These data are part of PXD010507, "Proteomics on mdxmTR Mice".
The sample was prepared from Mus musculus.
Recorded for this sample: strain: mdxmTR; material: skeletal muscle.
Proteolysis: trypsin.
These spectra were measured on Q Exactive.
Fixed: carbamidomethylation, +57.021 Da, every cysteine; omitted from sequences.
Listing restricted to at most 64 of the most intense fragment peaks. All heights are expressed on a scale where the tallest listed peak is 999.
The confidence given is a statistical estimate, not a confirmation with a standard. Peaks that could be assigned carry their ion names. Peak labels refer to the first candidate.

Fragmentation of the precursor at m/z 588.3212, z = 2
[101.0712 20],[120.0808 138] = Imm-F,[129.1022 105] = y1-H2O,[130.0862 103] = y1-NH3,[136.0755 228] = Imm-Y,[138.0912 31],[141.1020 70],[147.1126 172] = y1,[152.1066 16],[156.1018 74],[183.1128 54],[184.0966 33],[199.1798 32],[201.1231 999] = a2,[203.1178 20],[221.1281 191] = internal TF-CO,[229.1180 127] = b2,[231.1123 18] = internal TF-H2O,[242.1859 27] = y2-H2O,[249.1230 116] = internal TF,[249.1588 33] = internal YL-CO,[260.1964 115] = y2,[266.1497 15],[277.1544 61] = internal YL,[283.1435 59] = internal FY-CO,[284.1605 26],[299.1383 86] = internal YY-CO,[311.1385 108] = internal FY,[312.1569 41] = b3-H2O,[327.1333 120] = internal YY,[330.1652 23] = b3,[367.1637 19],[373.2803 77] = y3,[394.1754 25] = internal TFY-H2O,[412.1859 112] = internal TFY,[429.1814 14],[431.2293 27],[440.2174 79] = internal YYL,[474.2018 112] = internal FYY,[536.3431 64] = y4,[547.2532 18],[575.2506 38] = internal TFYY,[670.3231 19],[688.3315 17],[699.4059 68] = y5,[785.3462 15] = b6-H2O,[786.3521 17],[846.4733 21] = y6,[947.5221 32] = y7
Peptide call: DLTFYYLIK - 99%
Formula: C59H86N10O15 | Calculated monoisotopic mass: 1174.6274 Da | Error: +0.4 ppm | Intensity explained: 87% | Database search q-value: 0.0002 | Precursor neutral mass: 1174.628 Da